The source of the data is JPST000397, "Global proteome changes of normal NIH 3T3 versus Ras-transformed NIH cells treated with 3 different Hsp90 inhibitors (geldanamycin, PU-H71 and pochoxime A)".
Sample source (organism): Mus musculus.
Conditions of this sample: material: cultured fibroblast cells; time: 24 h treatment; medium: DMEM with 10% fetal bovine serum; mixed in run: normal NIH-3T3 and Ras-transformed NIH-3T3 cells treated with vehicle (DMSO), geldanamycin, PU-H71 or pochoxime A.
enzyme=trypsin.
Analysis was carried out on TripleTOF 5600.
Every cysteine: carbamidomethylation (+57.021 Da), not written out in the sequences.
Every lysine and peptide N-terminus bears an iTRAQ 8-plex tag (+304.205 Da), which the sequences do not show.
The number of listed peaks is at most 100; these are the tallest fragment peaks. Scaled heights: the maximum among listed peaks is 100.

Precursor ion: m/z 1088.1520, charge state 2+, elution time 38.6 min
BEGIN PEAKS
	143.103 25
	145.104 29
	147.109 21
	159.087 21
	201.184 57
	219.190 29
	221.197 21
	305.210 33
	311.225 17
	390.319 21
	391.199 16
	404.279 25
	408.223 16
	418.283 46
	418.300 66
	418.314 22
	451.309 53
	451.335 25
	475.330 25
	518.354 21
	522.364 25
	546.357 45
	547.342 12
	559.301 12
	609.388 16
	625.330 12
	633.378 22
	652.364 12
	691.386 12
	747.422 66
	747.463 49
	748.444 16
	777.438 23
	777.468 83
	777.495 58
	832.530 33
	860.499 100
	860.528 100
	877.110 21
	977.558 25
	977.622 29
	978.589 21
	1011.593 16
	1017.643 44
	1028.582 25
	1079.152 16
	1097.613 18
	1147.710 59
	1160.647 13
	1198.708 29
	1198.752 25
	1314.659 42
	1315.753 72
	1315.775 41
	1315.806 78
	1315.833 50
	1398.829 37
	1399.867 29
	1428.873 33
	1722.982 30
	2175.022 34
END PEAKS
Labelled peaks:
mz,ion
451.31,y1 +K
522.36,y2 +A
609.39,y3 +S
777.47,y5 +PA
1147.71,y9
1315.78,y11 +PA
1428.87,y12 +L
418.30,b1 +L
546.36,b3 +GA
633.38,b4 +S
747.42,b5 +N
860.53,b6 +L
1198.71,b10
1398.83,b12 +SL
1011.59,b8-17
518.35,a3
1079.15,p-18^2
Sequence: LGASNLPAGISLPASAK 0.99
Formula: C83[13C]14H167N25[15N]2O28 | Calculated mass: 2174.2884 Da | Intensity explained: 35% | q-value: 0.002 | Protein match: Amino acid transporter heavy chain SLC3A2 (Slc3a2, P10852) | Protein positions: 471-487 | Species: Mus musculus